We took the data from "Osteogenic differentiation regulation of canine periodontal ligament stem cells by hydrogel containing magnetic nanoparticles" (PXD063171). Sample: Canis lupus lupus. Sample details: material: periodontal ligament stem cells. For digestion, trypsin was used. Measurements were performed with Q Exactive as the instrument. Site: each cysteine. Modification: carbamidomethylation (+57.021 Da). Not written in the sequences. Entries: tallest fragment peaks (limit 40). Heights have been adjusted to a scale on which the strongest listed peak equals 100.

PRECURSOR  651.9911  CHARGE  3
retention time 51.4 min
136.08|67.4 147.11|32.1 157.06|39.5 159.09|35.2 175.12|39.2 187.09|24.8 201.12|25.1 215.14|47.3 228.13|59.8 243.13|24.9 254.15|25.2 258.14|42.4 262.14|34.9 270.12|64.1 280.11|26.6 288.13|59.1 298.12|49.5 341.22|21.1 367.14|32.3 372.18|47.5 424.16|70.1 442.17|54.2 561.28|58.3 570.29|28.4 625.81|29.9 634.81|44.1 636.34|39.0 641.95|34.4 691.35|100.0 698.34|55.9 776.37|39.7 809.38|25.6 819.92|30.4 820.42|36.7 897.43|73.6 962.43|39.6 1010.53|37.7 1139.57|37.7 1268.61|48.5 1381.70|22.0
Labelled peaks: y1 (147.11), y2 (262.14), y5 (561.28), y6 (698.34), y8 (897.43), y9 (1010.53), y10 (1139.57), y10 2+ (570.29), y11 (1268.61), y11 2+ (634.81), y12 (1381.70), y12 2+ (691.35), y15 2+ (819.92), y7-NH3 (809.38), y11-H2O 2+ (625.81), b2-H2O (298.12), b4-H2O (442.17), a2 (288.13), internal LE-CO (215.14), internal LE (243.13), internal SGL (258.14), internal LEE (372.18), W immonium (159.09), y15 2+ isotope (820.42)
Ranking:
1. EWSGLLEELAQHGEIDK (confident)
Mods: none
Chemical formula: C86H132N22O30
Precursor mass error: +1.8 ppm
Backbone bonds with an ion: 10 of 16
Precursor neutral mass: 1952.951 Da